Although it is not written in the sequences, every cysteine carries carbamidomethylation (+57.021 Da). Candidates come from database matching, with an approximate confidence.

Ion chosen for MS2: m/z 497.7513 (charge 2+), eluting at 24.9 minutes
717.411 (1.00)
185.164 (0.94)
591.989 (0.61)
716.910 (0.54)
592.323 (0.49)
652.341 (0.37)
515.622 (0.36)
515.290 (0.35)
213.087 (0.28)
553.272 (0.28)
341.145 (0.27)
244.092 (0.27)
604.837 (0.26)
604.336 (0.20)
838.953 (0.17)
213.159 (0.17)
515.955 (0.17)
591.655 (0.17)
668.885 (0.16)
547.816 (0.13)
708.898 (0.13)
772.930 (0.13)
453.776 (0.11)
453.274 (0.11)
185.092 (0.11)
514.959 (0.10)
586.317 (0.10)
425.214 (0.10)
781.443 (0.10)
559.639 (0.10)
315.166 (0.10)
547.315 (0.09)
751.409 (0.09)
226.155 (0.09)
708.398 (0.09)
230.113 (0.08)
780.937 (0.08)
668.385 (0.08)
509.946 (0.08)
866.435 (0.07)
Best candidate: AGDVVQSYR, 90%
PTMs: none | Formula: C42H67N13O15 | Calculated monoisotopic mass: 993.4880 Da | Error: +0.1 ppm | Share of listed intensity explained: 13% | Bond coverage: 5 of 8 | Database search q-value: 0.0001 | Protein: Large ribosomal subunit protein uL2m (CTHT_0009980, G0S0G9) | Protein positions: 180-188 | Organism: Chaetomium thermophilum
Fragment annotation: 244.092: b3, 425.214: y3, 553.272: y4, 652.341: y5, 751.409: y6, 866.435: y7

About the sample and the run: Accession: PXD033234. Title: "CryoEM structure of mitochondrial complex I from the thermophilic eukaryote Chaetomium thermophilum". Sample: Thermochaetoides thermophila. Sample conditions: material: purified mitochondrial complex I. Peptides were generated by digestion with trypsin. Setup: Orbitrap Fusion Lumos, HCD.